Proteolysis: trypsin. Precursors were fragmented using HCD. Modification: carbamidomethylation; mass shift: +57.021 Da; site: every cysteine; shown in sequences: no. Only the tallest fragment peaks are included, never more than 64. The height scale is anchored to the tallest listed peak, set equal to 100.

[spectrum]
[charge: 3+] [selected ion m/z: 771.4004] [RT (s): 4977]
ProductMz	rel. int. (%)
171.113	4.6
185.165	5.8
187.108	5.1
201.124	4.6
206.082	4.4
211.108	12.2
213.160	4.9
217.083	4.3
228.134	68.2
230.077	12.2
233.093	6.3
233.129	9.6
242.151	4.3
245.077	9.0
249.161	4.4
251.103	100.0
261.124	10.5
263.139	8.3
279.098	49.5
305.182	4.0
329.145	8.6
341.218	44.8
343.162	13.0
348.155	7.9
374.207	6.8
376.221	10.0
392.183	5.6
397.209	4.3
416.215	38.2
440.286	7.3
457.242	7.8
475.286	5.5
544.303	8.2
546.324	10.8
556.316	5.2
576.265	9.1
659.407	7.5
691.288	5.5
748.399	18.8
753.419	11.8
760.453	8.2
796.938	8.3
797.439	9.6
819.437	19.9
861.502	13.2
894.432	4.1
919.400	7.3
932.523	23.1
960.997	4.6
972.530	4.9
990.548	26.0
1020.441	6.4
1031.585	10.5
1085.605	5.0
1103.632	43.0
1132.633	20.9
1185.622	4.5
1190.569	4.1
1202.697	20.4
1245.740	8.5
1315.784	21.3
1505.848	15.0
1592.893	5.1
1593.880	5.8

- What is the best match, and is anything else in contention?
  DYLNDVSPYLTVLAGFKPGDK, 99%

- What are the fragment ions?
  [(416.215, "y4+"), (544.303, "y5+"), (748.399, "y7+"), (819.437, "y8+"), (932.523, "y9+"), (1031.585, "y10+"), (1132.633, "y11+"), (1245.740, "y12+"), (1505.848, "y14+"), (753.419, "y14++"), (1592.893, "y15+"), (796.938, "y15++"), (960.997, "y18++"), (279.098, "b2+"), (392.183, "b3+"), (251.103, "a2+"), (185.165, "internal-VL-CO"), (187.108, "internal-VS"), (201.124, "internal-TV"), (213.160, "internal-VL"), (230.077, "internal-ND"), (233.129, "internal-PY-CO"), (242.151, "internal-LAG"), (261.124, "internal-PY"), (329.145, "internal-NDV"), (343.162, "internal-LND"), (348.155, "internal-SPY"), (374.207, "internal-PYL"), (797.439, "y15++ isotope")]
Probable second peptide in the scan: VQLVIETTLAVAGTK [z=2] - b2+ 228.134, y3+ 305.182, b3+ 341.218, y4+ 376.221, b4+ 440.286, y5+ 475.286, y6+ 546.324, y7+ 659.407, y8+ 760.453, y9+ 861.502, y10+ 990.548, y11+ 1103.632, y12+ 1202.697, y13+ 1315.784